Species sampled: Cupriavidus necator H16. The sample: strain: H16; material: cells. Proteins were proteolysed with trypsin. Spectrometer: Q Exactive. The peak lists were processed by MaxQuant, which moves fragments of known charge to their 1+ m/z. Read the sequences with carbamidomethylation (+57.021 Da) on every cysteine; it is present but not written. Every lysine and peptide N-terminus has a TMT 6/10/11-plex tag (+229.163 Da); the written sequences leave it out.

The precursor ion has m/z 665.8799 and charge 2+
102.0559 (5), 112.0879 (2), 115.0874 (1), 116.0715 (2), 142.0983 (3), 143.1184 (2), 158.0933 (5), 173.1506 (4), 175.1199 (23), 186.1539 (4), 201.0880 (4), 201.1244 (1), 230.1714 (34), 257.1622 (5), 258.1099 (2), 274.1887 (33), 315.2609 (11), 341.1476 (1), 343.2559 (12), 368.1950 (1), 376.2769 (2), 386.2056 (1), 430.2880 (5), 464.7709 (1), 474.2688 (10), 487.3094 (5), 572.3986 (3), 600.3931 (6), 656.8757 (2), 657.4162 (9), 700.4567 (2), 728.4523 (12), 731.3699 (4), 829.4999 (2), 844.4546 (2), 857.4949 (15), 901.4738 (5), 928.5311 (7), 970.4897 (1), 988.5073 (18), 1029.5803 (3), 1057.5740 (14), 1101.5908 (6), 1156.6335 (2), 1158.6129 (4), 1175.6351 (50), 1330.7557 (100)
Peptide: ISGLGAEAEVR
How sure: 99%
Alternatives: none
Molecular formula: C54[13C]4H100N15[15N]O19
Monoisotopic mass: 1329.7455 Da
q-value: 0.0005
Stretches of unproven order: none
What each peak is:
1330.7557	precursor
230.1714	whole tag
274.1887	y2
175.1199	y1
988.5073	y10
857.4949	b7
1057.5740	b9
728.4523	b6
343.2559	b1
315.2609	a1
474.2688	y4
657.4162	b5
928.5311	b8
600.3931	b4
257.1622	y2-NH3
158.0933	y1-NH3
430.2880	b2
901.4738	y9
102.0559	imm. E
487.3094	b3
731.3699	y7
201.0880	int(AE)
1029.5803	a9
572.3986	a4
829.4999	a7
1156.6335	b10
258.1099	int(GAE)
112.0879	imm. R-NH3
656.8757	precursor-H2O²⁺
844.4546	y8
700.4567	a6
970.4897	y10-H2O
386.2056	y3-NH3